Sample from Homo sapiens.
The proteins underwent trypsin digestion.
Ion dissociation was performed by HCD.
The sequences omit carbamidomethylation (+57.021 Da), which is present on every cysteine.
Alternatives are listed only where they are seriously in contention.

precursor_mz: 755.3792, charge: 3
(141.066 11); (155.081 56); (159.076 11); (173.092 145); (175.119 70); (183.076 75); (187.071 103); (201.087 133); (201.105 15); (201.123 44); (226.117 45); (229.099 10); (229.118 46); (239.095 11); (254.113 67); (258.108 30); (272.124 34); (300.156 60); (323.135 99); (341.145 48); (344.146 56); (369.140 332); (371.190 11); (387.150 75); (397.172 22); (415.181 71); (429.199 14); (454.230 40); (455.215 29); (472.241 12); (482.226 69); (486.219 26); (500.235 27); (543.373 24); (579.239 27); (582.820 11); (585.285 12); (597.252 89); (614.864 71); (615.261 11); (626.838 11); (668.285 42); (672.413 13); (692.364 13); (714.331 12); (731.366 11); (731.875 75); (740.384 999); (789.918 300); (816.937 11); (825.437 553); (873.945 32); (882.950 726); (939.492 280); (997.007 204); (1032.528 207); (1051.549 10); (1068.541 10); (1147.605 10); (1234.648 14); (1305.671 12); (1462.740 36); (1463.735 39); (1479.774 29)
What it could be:
1. EAADLDAVPMSLSYEELVRR: confident, 99%
Modified residues: none
Elemental formula: C97H158N26O34S
Calculated monoisotopic mass: 2263.1154 Da
Mass error: +0.1 ppm
Cleavages seen: 12 of 19
Annotation: internal-AD-CO at 159.076 | a(2) at 173.092 | y(1) at 175.119 | b(2)-H2O at 183.076 | internal-AD at 187.071 | b(2) at 201.087 | internal-PM-CO at 201.105 | internal-SL at 201.123 | internal-PM at 229.099 | internal-DL at 229.118 | b(3)-H2O at 254.113 | internal-AAD at 258.108 | b(3) at 272.124 | internal-ADL at 300.156 | internal-DLD at 344.146 | b(4)-H2O at 369.140 | internal-AADL at 371.190 | b(4) at 387.150 | internal-ADLD at 415.181 | a(5) at 472.241 | b(5)-H2O at 482.226 | b(5) at 500.235 | y(4) at 543.373 | y(9) 2+ at 582.820 | b(6)-H2O at 597.252 | b(6) at 615.261 | b(7)-H2O at 668.285 | y(5) at 672.413 | y(12)-NH3 2+ at 731.875 | y(12) 2+ at 740.384 | y(13) 2+ at 789.918 | y(14) 2+ at 825.437 | y(15)-H2O 2+ at 873.945 | y(15) 2+ at 882.950 | y(16) 2+ at 939.492 | y(17) 2+ at 997.007 | y(18) 2+ at 1032.528 | y(8) at 1051.549 | y(9)-NH3 at 1147.605 | y(10)-NH3 at 1234.648 | y(12)-NH3 at 1462.740 | y(12)-NH3 isotope at 1463.735